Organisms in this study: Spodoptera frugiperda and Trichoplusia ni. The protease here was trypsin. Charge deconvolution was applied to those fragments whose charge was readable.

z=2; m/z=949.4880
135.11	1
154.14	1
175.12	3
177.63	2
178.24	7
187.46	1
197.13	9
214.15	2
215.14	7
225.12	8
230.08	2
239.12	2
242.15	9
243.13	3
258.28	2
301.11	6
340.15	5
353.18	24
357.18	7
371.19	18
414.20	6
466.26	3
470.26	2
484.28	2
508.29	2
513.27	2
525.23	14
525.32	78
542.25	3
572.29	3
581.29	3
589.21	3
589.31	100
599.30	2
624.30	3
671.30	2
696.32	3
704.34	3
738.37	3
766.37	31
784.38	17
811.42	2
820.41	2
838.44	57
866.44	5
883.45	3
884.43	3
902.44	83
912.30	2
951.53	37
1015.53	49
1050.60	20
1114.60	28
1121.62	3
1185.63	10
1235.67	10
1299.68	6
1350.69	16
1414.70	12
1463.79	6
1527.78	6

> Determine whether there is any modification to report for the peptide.
Yes, as follows: oxidation on M15.

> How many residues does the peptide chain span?
17 residues in total.

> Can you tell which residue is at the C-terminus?
The residue is arginine (R).

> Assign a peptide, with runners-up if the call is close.
EIQLDNAVLPTDPGM(+15.99)IR, confident

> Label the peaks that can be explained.
175.12 is y1 +R, 589.31 is y5, 704.34 is y6 +D, 902.44 is y8 +PT, 1015.53 is y9 +L, 1114.60 is y10 +V, 1185.63 is y11 +A, 1299.68 is y12 +N, 1414.70 is y13 +D, 1527.78 is y14 +L, 243.13 is b2 +EI, 371.19 is b3 +Q, 484.28 is b4 +L, 599.30 is b5 +D, 784.38 is b7 +NA, 883.45 is b8 +V, 525.32 is y5-CH4SO, 572.29 is y5-NH3, 838.44 is y8-CH4SO, 884.43 is y8-H2O, 951.53 is y9-CH4SO, 1050.60 is y10-CH4SO, 1235.67 is y12-CH4SO, 1463.79 is y14-CH4SO, 225.12 is b2-H2O, 353.18 is b3-H2O, 466.26 is b4-H2O, 581.29 is b5-H2O, 696.32 is b6-NH3, 766.37 is b7-H2O, 215.14 is a2, 214.15 is IQ-CO internal, 230.08 is DN internal, 242.15 is IQ internal, 301.11 is DNA internal, 357.18 is QLD internal, 414.20 is LDNA internal, 470.26 is IQLD internal

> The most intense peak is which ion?
What appears at m/z 589.31 is y5, namely the last 5 residues (PGMIR), charge 1+.